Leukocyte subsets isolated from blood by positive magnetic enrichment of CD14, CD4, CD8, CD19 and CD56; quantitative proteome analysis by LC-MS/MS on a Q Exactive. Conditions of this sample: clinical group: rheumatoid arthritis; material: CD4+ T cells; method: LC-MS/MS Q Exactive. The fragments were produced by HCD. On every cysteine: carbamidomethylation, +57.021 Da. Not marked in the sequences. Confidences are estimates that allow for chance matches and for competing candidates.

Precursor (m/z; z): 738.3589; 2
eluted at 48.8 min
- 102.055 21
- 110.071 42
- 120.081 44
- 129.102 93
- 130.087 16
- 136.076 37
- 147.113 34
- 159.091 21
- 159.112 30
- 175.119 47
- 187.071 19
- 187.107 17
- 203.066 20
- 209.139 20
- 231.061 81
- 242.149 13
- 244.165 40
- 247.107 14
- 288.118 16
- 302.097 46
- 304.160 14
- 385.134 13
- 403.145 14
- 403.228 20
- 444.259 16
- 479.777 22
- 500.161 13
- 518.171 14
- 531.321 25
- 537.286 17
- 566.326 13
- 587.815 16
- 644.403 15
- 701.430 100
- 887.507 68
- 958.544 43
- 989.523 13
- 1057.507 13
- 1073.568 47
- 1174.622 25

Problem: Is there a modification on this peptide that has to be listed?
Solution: No, none to report.

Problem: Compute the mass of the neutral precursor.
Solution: 1474.703 Da = 2 × (m/z − 1.00728).

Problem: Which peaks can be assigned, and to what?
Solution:
ion	m/z
y1	175.119
y2	304.160
y3	403.228
y4	531.321
y5	644.403
y6	701.430
y7	887.507
y7++	444.259
y8	958.544
y8++	479.777
y9	1073.568
y9++	537.286
y10	1174.622
y10++	587.815
b2	231.061
b3	302.097
b4	403.145
b5	518.171
b4-H2O	385.134
b5-H2O	500.161
a2	203.066
int(DA)	187.071
int(DAT)	288.118
imm E	102.055
imm W	159.091

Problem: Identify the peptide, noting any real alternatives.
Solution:
* DDATDAWGIKVER | very strong

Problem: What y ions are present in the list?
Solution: y1, y2, y3, y4, y5, y6, y7, y8, y9 and y10.

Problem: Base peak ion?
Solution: The peak at m/z 701.430 is y6: the last 6 residues (GIKVER), charge 1+.